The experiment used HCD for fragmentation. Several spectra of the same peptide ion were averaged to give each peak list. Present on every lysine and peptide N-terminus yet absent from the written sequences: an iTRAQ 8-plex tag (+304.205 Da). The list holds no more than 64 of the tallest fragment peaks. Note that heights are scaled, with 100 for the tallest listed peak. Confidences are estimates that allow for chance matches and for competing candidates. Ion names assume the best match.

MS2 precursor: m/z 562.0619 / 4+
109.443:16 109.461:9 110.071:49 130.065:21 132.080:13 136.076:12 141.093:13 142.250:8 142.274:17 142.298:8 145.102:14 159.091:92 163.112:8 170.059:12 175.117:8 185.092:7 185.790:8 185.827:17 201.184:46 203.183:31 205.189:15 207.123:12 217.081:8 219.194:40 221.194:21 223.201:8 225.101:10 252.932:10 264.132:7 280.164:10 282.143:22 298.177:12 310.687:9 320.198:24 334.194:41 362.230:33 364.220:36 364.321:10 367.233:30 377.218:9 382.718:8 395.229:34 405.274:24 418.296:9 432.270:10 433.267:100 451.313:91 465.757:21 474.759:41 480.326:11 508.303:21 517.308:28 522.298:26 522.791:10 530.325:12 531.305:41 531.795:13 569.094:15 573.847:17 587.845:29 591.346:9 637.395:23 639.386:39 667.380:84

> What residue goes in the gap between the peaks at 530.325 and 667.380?
That is a gap of 137.055, so it matches histidine (H) (residue mass 137.059).

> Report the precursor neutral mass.
Multiplying (m/z − 1.00728) by 4 gives a neutral mass of 2244.218 Da.

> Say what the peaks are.
451.313 is y1 +K, 637.395 is y2 +W, 362.230 is b1 +G, 433.267 is b2 +A, 530.325 is b3 +P, 667.380 is b4 +H, 334.194 is b4^2+, 382.718 is b5^2+ +P, 474.759 is b7^2+ +PS, 531.305 is b8^2+ +L, 587.845 is b9^2+ +L, 310.687 is y2-NH3^2+, 465.757 is b7-H2O^2+, 522.298 is b8-H2O^2+, 405.274 is a2, 639.386 is a4, 185.092 is int(PS), 217.081 is int(DT), 264.132 is int(PPS-H2O), 280.164 is int(PSL-H2O), 282.143 is int(PPS), 298.177 is int(PSL), 395.229 is int(PPSL), 508.303 is int(PPSLL), 110.071 is imm H, 159.091 is imm W, 522.791 is b8-H2O^2+ M+1

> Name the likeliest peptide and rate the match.
GAPHPPSLLM[+15.9949]ADTWK
Reliability: good